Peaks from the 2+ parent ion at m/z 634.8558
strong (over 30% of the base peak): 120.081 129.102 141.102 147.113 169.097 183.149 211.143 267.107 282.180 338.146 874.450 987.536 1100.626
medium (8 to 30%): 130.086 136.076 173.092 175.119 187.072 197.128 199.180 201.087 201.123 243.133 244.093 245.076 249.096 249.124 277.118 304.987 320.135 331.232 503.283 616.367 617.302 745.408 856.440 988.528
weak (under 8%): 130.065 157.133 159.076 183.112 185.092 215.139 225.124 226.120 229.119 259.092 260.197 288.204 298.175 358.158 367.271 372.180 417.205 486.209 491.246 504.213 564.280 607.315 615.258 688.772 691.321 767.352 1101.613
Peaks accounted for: 147.113 y1+ +K | 260.197 y2+ +L | 331.232 y3+ +A | 503.283 y5+ +GD | 616.367 y6+ +L | 745.408 y7+ +E | 874.450 y8+ +E | 987.536 y9+ +I | 1100.626 y10+ +L | 169.097 b2+ +AP | 282.180 b3+ +L | 129.102 y1-H2O+ | 130.086 y1-NH3+ | 856.440 y8-H2O+ | 141.102 a2+ | 244.093 internal GDA
Proposed peptide: APLIEELGDALK
Posterior probability: 0.99
Mods: none
Elemental formula: C57H97N13O19
Calculated monoisotopic mass: 1267.7024 Da
Error: -4.2 ppm
Precursor neutral mass: 1267.697 Da

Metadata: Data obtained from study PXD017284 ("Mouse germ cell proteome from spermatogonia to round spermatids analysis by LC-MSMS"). The sample analysed here came from Mus musculus. The protein sample was treated with trypsin for digestion. Instrument: Q Exactive HF (fragmentation by HCD).